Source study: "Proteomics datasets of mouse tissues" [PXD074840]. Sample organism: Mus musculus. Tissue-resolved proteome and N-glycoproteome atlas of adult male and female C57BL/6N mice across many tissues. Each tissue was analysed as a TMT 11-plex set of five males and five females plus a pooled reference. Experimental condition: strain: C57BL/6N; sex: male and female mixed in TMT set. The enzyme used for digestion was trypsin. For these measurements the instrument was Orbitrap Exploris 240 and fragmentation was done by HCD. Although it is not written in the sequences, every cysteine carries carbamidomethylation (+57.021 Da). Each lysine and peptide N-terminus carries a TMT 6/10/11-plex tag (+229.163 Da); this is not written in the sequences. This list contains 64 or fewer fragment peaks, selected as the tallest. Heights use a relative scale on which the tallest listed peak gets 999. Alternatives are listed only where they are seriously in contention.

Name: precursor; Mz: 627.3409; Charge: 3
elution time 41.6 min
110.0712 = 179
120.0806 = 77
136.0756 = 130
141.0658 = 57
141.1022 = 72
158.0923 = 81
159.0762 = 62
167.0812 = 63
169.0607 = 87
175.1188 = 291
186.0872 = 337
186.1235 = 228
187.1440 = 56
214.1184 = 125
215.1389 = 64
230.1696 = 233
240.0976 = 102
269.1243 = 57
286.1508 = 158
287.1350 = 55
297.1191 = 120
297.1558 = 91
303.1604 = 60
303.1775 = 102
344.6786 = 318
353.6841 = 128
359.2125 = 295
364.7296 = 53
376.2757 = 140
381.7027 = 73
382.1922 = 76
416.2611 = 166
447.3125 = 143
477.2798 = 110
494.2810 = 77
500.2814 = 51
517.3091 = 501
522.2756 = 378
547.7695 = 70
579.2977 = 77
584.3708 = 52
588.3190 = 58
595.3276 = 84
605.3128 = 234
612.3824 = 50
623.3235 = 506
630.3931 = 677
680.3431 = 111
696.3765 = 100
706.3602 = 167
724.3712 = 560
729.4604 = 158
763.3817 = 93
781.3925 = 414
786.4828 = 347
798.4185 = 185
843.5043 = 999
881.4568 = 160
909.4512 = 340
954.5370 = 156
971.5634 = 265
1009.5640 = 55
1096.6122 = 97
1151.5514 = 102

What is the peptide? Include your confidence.
1. EYTTGQQGGVLTLQR | 99%

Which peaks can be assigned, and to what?
175.1188 -> y1 +R; 303.1775 -> y2 +Q; 416.2611 -> y3 +L; 517.3091 -> y4 +T; 630.3931 -> y5 +L; 729.4604 -> y6 +V; 786.4828 -> y7 +G; 843.5043 -> y8 +G; 971.5634 -> y9 +Q; 359.2125 -> b1 +E; 522.2756 -> b2 +Y; 623.3235 -> b3 +T; 724.3712 -> b4 +T; 781.3925 -> b5 +G; 909.4512 -> b6 +Q; 1151.5514 -> b9 +QGG; 158.0923 -> y1-NH3; 286.1508 -> y2-NH3; 500.2814 -> y4-NH3; 612.3824 -> y5-H2O; 954.5370 -> y9-NH3; 477.2798 -> y9-H2O++; 605.3128 -> b3-H2O; 706.3602 -> b4-H2O; 763.3817 -> b5-H2O; 494.2810 -> a2; 595.3276 -> a3; 696.3765 -> a4; 881.4568 -> a6; 141.0658 -> int TG-H2O; 159.0762 -> int TG; 186.0872 -> int GQ; 187.1440 -> int LT-CO; 214.1184 -> int GGV; 215.1389 -> int LT; 269.1243 -> int TGQ-H2O; 287.1350 -> int TGQ; 136.0756 -> immonium Y; 230.1696 -> intact tag

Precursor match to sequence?
We calculate m/z 627.3407, so the error is +0.3 ppm.

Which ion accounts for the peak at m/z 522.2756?
The peak at m/z 522.2756 is b2: the first 2 residues (EY), charge 1+.

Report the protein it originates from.
Meprin A subunit beta (Mep1b, Q61847), residues 362 to 376.